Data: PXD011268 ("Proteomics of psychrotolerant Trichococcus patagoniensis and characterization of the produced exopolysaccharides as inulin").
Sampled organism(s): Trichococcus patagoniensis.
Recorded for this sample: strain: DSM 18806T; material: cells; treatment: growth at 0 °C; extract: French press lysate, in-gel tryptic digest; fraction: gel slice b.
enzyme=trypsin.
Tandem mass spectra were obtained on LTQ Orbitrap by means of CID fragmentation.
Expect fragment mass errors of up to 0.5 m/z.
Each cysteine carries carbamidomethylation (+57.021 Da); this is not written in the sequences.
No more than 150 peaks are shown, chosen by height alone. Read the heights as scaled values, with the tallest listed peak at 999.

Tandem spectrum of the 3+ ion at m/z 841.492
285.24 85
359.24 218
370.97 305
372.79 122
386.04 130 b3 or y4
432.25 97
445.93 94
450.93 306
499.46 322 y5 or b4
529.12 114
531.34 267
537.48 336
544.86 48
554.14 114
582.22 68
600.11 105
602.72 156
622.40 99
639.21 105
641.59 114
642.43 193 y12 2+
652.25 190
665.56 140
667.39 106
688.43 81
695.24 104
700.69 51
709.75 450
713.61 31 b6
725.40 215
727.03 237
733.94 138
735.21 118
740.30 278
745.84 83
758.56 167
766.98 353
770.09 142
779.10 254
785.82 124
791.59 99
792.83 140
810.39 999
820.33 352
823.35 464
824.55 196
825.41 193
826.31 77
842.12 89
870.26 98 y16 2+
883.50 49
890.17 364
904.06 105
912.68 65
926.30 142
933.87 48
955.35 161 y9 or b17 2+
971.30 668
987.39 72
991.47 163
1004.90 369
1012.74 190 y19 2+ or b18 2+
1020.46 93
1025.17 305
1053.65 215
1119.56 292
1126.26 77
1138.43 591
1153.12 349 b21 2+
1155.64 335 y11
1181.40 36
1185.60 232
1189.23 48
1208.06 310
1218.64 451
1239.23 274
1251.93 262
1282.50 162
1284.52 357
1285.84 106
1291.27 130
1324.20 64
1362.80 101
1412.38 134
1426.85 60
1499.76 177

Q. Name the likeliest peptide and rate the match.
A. KEQLLTAIQTLQSLEVIDLPAAK
Posterior probability: 99%

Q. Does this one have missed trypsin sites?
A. Count: 1. Location: after K1.

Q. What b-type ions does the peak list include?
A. b6 and b21.

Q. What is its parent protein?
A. V/A-type H+-transporting ATPase subunit I (C8U37_101249, A0A2T5IRF8), residues 18 to 40.